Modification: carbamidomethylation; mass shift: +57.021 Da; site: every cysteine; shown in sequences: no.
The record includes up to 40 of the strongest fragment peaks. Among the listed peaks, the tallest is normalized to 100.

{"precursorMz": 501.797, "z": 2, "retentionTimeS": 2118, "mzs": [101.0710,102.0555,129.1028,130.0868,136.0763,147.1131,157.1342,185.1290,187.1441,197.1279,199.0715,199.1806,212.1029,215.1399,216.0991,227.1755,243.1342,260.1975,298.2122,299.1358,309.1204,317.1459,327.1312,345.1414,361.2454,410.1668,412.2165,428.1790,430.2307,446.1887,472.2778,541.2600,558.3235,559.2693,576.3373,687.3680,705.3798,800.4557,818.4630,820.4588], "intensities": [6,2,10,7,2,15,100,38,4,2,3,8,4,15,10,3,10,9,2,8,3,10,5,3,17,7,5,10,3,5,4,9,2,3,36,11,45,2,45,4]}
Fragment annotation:
147.1131 y1 +K
260.1975 y2 +L
361.2454 y3 +T
576.3373 y5 +SQ
705.3798 y6 +E
818.4630 y7 +L
185.1290 b2 +AL
298.2122 b3 +L
129.1028 y1-H2O
130.0868 y1-NH3
472.2778 y4-NH3
558.3235 y5-H2O
687.3680 y6-H2O
800.4557 y7-H2O
157.1342 a2
187.1441 internal-TL-CO
197.1279 internal-TL-H2O
199.1806 internal-LL-CO
215.1399 internal-TL
216.0991 internal-SQ
227.1755 internal-LL
243.1342 internal-LE
299.1358 internal-SQT-H2O
317.1459 internal-SQT
327.1312 internal-ESQ-H2O
345.1414 internal-ESQ
430.2307 internal-SQTL
446.1887 internal-ESQT
101.0710 imm(Q)
102.0555 imm(E)
Rank 1: ALLESQTLK
Conf.: very strong, 99%
Mods: none
Molecular formula: C44H79N11O15
Matched intensity: 90%
Cleavages seen: 6 of 8
Source protein: ABC transporter substrate-binding protein (HMPREF9195_00521, A0AA87NSU5)
Residues: 361-369
Observed mass: 1001.579 Da
Order not shown by the fragments: A1-L2, S5-Q6

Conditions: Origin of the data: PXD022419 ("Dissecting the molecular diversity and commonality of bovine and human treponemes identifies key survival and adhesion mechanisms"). Sample details: material: cell pellet. Proteins were digested with trypsin. The instrument was Q Exactive.